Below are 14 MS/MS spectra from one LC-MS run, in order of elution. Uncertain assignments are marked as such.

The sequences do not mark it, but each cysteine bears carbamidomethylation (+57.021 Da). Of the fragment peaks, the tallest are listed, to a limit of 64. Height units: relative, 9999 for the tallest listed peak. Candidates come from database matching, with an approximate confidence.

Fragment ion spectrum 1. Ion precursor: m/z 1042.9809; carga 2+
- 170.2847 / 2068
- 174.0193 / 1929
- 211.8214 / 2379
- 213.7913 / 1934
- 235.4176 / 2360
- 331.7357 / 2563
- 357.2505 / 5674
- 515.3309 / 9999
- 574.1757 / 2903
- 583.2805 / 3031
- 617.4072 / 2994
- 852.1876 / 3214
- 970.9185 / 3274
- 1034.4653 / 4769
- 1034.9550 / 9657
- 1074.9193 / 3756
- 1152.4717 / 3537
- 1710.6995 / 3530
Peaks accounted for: none
Proposed peptides: no confident match

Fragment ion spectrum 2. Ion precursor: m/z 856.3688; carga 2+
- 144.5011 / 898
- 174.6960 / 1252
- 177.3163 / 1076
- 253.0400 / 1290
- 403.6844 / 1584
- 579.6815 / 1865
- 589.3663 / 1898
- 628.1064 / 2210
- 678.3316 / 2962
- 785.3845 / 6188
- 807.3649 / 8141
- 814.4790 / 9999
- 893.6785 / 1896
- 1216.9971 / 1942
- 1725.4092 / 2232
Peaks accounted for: none
Proposed peptides: not identified

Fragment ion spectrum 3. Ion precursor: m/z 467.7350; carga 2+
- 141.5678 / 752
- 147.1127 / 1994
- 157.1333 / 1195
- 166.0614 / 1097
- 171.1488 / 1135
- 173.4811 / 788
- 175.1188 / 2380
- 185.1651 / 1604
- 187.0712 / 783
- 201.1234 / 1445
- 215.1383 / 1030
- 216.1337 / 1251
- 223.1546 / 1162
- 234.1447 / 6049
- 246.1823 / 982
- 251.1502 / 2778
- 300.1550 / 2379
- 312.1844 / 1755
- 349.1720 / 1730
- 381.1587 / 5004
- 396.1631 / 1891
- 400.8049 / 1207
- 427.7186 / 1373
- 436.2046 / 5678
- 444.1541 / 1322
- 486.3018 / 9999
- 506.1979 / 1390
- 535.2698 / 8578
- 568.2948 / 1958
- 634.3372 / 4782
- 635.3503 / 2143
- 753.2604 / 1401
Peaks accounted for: none
Proposed peptides: unassigned

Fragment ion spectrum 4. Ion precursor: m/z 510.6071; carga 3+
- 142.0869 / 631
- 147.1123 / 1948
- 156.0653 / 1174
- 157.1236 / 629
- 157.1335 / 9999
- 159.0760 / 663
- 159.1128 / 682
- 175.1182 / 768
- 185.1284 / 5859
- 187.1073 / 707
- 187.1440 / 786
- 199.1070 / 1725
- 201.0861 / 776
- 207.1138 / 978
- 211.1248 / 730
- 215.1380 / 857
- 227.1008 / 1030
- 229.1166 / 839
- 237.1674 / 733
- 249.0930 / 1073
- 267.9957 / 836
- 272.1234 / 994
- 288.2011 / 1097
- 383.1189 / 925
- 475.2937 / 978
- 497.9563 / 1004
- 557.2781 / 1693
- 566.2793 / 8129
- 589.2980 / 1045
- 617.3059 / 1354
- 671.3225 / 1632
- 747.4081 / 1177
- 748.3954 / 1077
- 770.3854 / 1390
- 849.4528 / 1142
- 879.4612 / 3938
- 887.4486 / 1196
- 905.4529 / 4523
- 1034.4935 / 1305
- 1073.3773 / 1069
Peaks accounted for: none
Proposed peptides: unknown

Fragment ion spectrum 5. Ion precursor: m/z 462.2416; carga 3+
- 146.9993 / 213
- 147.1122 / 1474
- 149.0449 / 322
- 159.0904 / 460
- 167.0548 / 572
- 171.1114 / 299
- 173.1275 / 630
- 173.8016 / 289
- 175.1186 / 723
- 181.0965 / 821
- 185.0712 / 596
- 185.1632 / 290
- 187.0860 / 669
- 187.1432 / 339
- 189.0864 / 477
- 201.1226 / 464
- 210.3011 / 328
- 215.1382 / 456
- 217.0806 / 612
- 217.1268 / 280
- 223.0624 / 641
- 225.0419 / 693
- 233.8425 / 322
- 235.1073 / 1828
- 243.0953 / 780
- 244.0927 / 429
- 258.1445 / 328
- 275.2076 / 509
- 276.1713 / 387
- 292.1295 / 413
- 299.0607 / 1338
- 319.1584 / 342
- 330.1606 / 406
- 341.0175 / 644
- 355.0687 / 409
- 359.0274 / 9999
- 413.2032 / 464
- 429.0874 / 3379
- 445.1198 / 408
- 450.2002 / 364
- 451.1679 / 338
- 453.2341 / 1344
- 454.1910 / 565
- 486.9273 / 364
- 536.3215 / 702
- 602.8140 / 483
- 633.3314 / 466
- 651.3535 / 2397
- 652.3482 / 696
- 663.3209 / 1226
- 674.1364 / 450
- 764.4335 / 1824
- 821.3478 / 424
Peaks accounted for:
- 147.1122: y1
- 275.2076: y2
- 536.3215: y4
- 651.3535: y5
- 764.4335: y6
- 292.1295: b2
- 633.3314: y5-H2O
- 602.8140: y10-NH3^2
Proposed peptides:
1. YQDTIIDNFKK - 90%
Theoretical neutral mass: 1383.7034 Da
Residues whose order the peaks leave open: Y1-Q2, D3-I5, N8-F9

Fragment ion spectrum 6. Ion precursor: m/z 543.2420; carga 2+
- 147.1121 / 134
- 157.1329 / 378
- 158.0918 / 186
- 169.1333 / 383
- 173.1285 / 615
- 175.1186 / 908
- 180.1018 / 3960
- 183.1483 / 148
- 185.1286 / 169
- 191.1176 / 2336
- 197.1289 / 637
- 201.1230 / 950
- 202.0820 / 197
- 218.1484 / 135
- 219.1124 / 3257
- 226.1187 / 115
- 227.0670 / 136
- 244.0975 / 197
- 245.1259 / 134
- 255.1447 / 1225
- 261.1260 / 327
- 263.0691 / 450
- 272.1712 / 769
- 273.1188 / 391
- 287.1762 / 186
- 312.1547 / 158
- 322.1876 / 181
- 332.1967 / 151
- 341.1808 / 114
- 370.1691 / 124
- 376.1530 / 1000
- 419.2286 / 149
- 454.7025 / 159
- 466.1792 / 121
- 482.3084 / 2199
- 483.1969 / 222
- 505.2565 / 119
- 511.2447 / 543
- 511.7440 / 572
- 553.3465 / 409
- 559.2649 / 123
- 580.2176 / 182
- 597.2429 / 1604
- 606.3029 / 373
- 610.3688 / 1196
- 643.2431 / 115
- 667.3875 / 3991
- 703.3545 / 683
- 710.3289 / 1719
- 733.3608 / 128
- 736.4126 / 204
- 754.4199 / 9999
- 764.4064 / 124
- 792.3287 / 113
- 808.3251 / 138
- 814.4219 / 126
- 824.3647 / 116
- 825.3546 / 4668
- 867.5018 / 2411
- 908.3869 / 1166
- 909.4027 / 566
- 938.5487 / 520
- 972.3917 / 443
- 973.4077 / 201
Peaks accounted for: none
Proposed peptides: no peptide assigned
Several fragments fit a peptide of similar m/z: FAISGGAPIPR [z=2] - y1 175.1186, b2 219.1124, y2 272.1712, b3 332.1967, b4 419.2286, y4 482.3084, y5 553.3465, y6 610.3688, y7 667.3875, y8 754.4199, y9 867.5018

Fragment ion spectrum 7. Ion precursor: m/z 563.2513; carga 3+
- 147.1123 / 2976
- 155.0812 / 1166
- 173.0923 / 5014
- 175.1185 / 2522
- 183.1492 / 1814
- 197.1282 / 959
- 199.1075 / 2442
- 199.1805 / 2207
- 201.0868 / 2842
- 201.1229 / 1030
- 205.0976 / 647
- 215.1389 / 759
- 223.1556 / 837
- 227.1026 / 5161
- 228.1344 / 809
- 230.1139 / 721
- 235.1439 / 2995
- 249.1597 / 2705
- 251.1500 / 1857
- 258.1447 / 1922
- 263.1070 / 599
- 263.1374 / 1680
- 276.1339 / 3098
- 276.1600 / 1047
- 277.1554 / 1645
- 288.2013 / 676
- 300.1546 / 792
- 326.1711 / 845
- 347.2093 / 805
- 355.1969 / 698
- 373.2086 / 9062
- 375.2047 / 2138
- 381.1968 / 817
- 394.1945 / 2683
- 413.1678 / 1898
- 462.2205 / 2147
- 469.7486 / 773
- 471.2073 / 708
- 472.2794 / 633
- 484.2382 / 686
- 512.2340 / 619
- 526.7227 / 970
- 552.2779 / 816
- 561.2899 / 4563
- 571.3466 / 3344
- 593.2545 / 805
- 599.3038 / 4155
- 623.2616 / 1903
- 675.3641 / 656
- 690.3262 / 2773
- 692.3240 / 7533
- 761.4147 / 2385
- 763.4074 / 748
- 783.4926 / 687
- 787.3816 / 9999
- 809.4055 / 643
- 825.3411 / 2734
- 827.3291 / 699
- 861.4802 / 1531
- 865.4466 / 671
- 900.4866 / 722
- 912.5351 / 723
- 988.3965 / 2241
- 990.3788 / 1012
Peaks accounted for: none
Proposed peptides: no peptide assigned
Several fragments fit a peptide of similar m/z: DGKYEVPLPEVGEEK [z=3] - y1 147.1123, y4 462.2205, y5 561.2899, b5 593.2545, y6 690.3262, b6 692.3240, y7 787.3816

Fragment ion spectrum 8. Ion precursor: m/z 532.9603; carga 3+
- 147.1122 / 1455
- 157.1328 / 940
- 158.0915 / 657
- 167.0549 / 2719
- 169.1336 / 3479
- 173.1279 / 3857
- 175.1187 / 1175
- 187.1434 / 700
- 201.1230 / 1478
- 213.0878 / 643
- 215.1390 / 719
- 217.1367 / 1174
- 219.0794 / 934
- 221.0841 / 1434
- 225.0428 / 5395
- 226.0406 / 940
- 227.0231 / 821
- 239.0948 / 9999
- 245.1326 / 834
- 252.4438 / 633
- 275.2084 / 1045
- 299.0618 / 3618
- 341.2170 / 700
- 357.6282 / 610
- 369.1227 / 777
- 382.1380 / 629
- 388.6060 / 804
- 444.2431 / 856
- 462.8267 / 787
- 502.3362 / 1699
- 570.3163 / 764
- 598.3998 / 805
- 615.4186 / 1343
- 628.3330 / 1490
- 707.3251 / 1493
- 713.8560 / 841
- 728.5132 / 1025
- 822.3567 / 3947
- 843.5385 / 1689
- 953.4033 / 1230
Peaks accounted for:
- 147.1122: y1
- 275.2084: y2
- 502.3362: y4
- 615.4186: y5
- 728.5132: y6
- 843.5385: y7
- 598.3998: y5-NH3
Proposed peptides:
1. GTTAM[Oxidation]YLDLINIKK - 90%
Theoretical neutral mass: 1595.8593 Da
Residues whose order the peaks leave open: G1-L7, N11-I12

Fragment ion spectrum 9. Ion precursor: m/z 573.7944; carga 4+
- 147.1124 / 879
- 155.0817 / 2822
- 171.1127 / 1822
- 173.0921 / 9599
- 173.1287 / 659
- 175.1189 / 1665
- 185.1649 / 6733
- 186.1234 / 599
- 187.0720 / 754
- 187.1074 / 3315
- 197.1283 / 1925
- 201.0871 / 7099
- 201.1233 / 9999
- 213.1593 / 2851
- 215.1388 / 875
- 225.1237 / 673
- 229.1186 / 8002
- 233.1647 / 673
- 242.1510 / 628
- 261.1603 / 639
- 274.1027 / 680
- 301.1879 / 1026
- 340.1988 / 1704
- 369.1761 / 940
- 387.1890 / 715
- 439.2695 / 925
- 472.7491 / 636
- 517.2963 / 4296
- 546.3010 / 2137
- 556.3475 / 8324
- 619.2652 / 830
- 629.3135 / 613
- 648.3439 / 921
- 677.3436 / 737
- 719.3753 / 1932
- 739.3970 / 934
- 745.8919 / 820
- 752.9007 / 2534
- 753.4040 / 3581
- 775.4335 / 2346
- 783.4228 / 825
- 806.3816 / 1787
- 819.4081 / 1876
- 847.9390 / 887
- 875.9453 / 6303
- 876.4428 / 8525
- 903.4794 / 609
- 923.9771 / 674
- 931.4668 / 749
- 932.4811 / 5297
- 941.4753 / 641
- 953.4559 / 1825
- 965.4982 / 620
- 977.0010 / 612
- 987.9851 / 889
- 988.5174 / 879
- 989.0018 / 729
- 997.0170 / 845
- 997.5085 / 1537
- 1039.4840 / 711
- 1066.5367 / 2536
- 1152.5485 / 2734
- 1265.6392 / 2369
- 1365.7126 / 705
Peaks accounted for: none
Proposed peptides: no peptide assigned

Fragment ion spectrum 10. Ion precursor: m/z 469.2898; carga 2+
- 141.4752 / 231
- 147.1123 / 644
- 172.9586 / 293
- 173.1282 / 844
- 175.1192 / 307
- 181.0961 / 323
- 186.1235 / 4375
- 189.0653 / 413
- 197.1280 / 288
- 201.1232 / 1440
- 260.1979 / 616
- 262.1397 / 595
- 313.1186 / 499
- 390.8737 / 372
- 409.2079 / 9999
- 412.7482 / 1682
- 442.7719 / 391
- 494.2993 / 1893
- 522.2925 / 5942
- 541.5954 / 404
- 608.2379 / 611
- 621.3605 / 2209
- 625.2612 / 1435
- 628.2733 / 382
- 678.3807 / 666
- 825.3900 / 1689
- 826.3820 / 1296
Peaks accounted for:
- 147.1123: y1
- 260.1979: y2
- 494.2993: y4
- 678.3807: b6
Proposed peptides:
1. TTIKAYIK - 50%
2. something else - 50%

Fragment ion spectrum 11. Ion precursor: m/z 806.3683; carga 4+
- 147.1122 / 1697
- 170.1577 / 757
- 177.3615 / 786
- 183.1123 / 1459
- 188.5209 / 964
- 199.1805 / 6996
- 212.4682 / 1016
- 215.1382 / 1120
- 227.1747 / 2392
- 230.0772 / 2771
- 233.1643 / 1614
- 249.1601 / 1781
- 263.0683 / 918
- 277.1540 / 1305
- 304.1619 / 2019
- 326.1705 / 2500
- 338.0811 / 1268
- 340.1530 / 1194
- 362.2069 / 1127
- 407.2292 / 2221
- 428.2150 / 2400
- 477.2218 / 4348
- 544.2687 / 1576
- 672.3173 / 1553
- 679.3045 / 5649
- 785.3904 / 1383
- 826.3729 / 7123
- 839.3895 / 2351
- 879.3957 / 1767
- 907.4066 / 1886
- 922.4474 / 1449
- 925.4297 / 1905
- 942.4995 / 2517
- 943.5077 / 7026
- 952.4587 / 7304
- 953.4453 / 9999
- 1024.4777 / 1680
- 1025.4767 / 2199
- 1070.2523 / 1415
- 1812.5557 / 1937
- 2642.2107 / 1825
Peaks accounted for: none
Proposed peptides: unassigned

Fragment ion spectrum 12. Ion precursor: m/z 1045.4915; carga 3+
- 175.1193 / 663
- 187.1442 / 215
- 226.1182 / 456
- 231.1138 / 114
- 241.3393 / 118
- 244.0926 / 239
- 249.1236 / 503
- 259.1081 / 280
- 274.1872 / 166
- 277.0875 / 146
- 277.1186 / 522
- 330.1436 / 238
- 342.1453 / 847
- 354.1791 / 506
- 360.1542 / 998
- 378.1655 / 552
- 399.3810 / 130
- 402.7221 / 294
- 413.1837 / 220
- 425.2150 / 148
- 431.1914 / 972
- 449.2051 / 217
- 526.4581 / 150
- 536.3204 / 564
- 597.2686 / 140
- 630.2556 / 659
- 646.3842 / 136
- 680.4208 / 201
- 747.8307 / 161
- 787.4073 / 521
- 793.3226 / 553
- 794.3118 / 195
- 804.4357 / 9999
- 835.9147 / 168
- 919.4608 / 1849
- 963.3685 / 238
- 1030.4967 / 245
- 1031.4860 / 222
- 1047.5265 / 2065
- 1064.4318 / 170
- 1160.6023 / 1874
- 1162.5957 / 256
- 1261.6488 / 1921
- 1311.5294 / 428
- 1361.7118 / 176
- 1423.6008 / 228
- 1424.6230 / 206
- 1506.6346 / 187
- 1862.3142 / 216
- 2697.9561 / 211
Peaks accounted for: none
Proposed peptides: no peptide assigned

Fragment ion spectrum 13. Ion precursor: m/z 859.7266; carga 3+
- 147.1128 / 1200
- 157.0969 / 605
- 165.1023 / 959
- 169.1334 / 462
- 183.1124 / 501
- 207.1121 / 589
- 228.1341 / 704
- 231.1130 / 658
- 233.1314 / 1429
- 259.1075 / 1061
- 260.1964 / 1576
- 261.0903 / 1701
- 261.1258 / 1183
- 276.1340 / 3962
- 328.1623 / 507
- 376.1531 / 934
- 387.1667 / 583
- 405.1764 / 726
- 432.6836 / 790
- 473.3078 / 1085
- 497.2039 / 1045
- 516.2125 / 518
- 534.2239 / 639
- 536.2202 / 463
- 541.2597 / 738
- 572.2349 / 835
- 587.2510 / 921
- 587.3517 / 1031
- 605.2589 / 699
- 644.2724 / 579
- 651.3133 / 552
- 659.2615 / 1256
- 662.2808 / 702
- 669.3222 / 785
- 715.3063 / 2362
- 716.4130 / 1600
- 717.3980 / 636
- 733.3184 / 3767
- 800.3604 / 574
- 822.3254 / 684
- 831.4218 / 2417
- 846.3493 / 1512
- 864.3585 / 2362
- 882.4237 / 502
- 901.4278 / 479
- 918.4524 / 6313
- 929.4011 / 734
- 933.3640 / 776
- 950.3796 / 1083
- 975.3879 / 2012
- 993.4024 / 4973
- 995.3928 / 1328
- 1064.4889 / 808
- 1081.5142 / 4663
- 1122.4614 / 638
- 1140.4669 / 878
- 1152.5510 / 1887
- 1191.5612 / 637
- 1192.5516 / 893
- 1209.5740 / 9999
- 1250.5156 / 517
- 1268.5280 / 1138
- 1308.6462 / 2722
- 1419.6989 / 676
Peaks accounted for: none
Proposed peptides: no peptide assigned

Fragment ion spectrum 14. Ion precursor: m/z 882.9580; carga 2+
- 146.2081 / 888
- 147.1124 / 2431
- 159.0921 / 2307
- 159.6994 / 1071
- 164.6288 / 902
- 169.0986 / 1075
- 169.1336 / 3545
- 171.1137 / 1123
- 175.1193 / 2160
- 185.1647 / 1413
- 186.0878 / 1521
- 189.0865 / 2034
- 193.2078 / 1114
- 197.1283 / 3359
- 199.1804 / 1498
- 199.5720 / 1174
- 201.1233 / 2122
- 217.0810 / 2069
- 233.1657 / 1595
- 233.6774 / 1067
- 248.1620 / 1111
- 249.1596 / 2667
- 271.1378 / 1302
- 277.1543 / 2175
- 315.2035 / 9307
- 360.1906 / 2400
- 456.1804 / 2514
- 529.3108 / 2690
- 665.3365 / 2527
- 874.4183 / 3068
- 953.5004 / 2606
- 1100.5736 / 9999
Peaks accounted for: none
Proposed peptides: not identified

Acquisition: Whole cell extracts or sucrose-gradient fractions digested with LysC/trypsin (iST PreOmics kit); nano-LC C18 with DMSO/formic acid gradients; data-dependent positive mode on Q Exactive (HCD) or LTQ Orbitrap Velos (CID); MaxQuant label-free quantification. The proteins underwent trypsin digestion. The technique used to fragment the peptides was HCD.